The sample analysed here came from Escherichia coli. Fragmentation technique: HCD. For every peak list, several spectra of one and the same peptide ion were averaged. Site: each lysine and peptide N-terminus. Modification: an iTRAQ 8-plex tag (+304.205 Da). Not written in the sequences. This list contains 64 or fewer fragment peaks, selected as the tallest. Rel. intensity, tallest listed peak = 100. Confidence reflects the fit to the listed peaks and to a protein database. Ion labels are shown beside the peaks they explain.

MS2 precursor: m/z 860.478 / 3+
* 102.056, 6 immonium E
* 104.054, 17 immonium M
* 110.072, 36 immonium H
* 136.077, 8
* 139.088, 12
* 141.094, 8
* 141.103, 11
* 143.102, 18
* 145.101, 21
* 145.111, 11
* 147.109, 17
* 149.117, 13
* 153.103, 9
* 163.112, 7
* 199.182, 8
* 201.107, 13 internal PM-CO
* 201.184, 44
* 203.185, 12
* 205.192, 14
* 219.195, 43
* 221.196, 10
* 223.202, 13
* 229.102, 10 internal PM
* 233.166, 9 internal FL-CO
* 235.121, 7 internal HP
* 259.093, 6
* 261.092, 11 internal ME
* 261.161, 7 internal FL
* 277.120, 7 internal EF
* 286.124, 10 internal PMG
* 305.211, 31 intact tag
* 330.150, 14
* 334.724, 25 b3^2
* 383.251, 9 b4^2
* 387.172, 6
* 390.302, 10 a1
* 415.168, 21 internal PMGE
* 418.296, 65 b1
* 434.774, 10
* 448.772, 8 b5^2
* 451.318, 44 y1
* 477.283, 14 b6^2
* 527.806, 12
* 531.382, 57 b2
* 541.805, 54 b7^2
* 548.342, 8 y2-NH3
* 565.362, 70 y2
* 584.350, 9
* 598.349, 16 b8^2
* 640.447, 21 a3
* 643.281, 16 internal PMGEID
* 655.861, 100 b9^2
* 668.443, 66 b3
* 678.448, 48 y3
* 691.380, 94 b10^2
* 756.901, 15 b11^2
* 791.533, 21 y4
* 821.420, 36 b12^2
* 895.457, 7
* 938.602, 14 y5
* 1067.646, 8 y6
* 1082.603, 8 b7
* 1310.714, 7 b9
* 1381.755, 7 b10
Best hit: IIHPMGEIDAMEFLINK
How sure: 0.99
Not ruled out: nothing close
Formula: C103[13C]14H191N27[15N]2O31S2
Calculated mass: 2578.4113 Da
Explained intensity: 75%
Species: Escherichia coli